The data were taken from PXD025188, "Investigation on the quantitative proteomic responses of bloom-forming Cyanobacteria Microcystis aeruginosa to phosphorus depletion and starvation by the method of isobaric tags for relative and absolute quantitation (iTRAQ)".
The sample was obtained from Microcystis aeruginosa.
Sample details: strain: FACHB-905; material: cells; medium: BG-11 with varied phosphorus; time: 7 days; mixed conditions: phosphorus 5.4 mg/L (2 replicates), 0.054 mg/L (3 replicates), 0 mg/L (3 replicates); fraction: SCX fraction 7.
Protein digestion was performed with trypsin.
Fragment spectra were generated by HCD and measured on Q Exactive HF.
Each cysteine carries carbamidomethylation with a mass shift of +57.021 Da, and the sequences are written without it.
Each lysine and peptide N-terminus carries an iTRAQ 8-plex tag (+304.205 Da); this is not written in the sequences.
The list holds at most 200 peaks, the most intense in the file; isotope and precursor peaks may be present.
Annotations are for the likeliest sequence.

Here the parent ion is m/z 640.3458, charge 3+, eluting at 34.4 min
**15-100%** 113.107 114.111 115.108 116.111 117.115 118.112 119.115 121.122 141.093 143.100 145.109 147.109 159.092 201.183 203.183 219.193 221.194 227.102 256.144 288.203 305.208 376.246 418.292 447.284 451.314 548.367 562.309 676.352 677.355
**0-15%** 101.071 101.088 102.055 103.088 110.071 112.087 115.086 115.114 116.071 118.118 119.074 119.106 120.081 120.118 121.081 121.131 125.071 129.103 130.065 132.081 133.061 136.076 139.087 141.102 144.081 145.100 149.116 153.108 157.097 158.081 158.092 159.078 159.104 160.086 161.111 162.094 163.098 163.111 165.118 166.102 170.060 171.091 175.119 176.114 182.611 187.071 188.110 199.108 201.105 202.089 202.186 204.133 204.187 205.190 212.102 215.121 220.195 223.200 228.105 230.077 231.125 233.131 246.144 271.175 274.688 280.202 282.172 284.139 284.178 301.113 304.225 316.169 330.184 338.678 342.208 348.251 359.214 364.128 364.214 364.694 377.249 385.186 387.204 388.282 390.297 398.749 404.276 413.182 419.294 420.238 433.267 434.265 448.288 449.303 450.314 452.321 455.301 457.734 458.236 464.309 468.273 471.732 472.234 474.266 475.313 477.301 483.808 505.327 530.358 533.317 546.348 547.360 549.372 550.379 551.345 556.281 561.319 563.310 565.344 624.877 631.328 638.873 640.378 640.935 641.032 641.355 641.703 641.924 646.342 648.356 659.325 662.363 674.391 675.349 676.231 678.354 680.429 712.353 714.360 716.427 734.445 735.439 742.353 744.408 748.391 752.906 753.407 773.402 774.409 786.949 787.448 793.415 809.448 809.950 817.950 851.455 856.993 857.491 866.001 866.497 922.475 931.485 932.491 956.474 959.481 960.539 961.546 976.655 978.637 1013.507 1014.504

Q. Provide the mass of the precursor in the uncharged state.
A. 1918.016 Da [(m/z − 1.00728) × 3].

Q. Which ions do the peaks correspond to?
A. immonium E at 102.055 | reporter ion at 113.107 | reporter ion at 114.111 | reporter ion at 115.108 | reporter ion at 115.114 | reporter ion at 116.111 | reporter ion at 117.115 | reporter ion at 118.112 | reporter ion at 118.118 | reporter ion at 119.106 | reporter ion at 119.115 | reporter ion at 120.118 | reporter ion at 121.122 | immonium W at 159.092 | y2++ at 274.688 | internal-ADN at 301.113 | whole tag at 305.208 | a1+ at 348.251 | y3-NH3++ at 359.214 | b1+ at 376.246 | b1+ iso1 at 377.249 | internal-WPE at 413.182 | b2+ at 447.284 | b2+ iso1 at 448.288 | y1+ at 451.314 | y1+ iso1 at 452.321 | y2-H2O+ at 530.358 | y2+ at 548.367 | y2+ iso1 at 549.372 | y2+ iso2 at 550.379 | b3+ at 562.309 | b3+ iso1 at 563.310 | a4+ at 648.356 | b4-NH3+ at 659.325 | b4+ at 676.352 | b4+ iso1 at 677.355 | b4+ iso2 at 678.354 | y3+ at 734.445 | b5+ at 773.402 | b5+ iso1 at 774.409 | a6+ at 931.485 | a6+ iso1 at 932.491 | b6+ at 959.481 | y5+ at 960.539 | y5+ iso1 at 961.546

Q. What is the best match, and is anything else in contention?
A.
#1 AADNPWPEWPK (confidence 0.99)

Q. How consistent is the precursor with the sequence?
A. Theoretical m/z 640.3472; mass error -2.2 ppm.

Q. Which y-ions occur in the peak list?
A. y1, y2, y3 and y5.

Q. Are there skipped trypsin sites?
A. The peptide contains none.

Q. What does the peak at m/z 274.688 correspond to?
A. mz=274.688; ion=y2++; description=the last 2 residues (PK), charge 2+